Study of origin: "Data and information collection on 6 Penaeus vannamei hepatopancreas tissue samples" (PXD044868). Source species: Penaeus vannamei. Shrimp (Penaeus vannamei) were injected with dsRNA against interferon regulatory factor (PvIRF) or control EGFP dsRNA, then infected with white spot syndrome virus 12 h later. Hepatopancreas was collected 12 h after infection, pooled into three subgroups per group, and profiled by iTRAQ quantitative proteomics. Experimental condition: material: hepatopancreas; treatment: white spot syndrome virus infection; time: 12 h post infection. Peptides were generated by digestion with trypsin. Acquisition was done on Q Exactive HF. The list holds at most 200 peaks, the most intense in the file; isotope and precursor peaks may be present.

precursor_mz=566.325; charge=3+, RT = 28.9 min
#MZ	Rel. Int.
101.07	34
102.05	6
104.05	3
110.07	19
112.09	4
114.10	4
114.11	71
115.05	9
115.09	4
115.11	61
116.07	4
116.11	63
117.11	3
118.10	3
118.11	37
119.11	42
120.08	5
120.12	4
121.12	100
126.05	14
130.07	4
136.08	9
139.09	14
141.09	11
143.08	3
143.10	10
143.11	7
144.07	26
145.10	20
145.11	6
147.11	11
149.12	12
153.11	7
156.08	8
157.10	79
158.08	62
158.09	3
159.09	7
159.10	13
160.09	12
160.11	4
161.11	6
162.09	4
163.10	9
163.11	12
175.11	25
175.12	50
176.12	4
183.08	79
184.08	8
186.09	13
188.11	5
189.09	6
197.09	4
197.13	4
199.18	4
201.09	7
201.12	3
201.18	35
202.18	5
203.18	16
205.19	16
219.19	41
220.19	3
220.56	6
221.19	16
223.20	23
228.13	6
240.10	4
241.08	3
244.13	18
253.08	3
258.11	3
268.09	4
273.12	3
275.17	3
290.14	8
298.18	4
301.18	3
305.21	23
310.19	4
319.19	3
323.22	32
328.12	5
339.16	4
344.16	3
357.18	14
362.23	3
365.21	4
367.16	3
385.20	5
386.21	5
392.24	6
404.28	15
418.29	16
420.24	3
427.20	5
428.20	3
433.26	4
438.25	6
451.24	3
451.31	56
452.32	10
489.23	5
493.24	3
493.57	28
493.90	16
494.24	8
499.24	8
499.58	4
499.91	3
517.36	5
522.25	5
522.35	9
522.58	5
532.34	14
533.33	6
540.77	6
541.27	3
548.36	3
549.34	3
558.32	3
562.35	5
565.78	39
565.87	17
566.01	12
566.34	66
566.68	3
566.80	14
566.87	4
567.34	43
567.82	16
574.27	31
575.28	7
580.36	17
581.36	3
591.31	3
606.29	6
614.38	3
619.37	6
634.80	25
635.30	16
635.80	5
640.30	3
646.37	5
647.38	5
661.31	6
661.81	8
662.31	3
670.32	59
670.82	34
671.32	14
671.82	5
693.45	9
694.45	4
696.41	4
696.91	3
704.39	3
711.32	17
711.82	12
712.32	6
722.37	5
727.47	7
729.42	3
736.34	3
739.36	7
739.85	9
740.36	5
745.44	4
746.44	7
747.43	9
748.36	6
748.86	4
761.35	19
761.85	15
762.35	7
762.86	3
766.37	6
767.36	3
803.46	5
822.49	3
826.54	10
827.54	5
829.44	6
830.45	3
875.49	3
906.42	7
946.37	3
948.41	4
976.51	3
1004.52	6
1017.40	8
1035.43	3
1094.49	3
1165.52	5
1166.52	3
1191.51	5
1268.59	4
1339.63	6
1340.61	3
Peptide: (+304.21)-LNSQQELEK(+304.21) (90%)
Mods: an iTRAQ 8-plex tag on the N-terminus and an iTRAQ 8-plex tag on K9
Chemical formula: C59[13C]14H125N19[15N]2O24
Intensity explained: 25%
From protein: Putative early endosome antigen 1 (C7M84_021941, A0A3R7Q377)
Residues: 80-88
Organism: Penaeus vannamei
Neutral mass: 1695.953 Da
Order not shown by the fragments: none
Ion assignments:
- y_1, 451.31
- y_2, 580.36
- y_3, 693.45
- y_4, 822.49
- b_1, 418.29
- b_2, 532.34
- b_3, 619.37
- b_4, 747.43
- b_5, 875.49
- b_6, 1004.52
- y_2-H2O, 562.35
- b_4-H2O, 729.42
- immonium Q, 101.07
- immonium E, 102.05
- tag ion, 305.21
- reporter, 114.10
- reporter, 114.11
- reporter, 115.11
- reporter, 116.11
- reporter, 117.11
- reporter, 118.10
- reporter, 118.11
- reporter, 119.11
- reporter, 120.12
- reporter, 121.12
- y_1 isotope, 452.32
- y_2 isotope, 581.36
- y_3 isotope, 694.45